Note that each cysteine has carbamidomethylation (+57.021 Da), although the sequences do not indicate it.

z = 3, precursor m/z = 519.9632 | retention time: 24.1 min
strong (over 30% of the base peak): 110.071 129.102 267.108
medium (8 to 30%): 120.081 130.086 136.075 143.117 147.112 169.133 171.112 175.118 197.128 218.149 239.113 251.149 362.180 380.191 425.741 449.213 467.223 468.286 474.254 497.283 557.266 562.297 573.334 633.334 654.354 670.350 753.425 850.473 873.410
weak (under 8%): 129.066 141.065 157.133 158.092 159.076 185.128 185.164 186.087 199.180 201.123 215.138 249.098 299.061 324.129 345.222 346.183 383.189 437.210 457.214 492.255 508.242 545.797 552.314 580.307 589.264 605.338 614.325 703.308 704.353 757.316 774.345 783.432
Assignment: HELSLKPVADHLAK
Match confidence: confident, 99%
Modified residues: none
Theoretical neutral mass: 1556.8675 Da
Protein match: Phosphoglycerate kinase (PTTT1_LOCUS21198, A0A8J9S5R0)
Residues: 98-111
Neutral mass: 1556.868 Da
Peak annotations: 110.071 = imm H, 129.102 = y1-H2O, 130.086 = y1-NH3, 143.117 = int(VA-CO), 147.112 = y1, 157.133 = int(LA-CO), 169.133 = int(PV-CO), 171.112 = int(VA), 185.128 = int(LA), 197.128 = int(PV), 201.123 = y2-NH3, 218.149 = y2, 239.113 = a2, 249.098 = b2-H2O, 251.149 = int(HL), 267.108 = b2, 324.129 = int(ADH), 362.180 = b3-H2O, 380.191 = b3, 383.189 = int(PVAD), 425.741 = y8^2, 437.210 = int(ADHL), 449.213 = b4-H2O, 467.223 = b4, 468.286 = y4, 545.797 = b10^2, 552.314 = a5, 562.297 = b5-H2O, 580.307 = b5, 614.325 = b11^2, 633.334 = int(PVADHL), 654.354 = y6, 753.425 = y7, 850.473 = y8

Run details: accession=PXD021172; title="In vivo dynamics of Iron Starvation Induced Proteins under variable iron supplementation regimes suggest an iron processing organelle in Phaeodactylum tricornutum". The biological material was derived from Phaeodactylum tricornutum. Proteolysis was carried out with trypsin. Spectra from Q Exactive Plus.